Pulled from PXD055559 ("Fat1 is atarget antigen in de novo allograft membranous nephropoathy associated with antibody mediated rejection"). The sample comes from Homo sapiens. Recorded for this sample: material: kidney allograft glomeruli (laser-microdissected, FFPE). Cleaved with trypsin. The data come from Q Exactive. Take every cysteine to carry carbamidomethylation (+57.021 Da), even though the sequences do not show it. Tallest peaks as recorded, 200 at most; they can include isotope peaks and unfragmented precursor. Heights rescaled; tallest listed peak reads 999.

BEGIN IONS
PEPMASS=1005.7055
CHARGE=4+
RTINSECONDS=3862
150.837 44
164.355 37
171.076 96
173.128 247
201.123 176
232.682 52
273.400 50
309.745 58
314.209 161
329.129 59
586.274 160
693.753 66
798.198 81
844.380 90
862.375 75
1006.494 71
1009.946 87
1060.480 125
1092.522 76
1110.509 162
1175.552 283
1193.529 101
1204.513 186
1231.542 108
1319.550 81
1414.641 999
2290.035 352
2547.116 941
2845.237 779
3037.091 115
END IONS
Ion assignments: 586.274: y(5), 1204.513: y(11), 1414.641: y(13) +PI, 2290.035: y(21), 2547.116: y(23) +PC, 2845.237: y(26) +PSN, 201.123: b(2) +SL, 314.209: b(3) +L, 1175.552: b(10), 173.128: a(2), 329.129: internal-PCA
Interpretation: SLLESEDCKLPSNPCATTNACEKPIGSCVTNPCGPR
Certainty: high
Chemical formula: C162H267N49O60S5
Theoretical neutral mass: 4018.7951 Da
Error: -0.6 ppm
Explained intensity: 73%
Bonds covered: 8 of 35
Organism: Homo sapiens
Observed mass: 4018.793 Da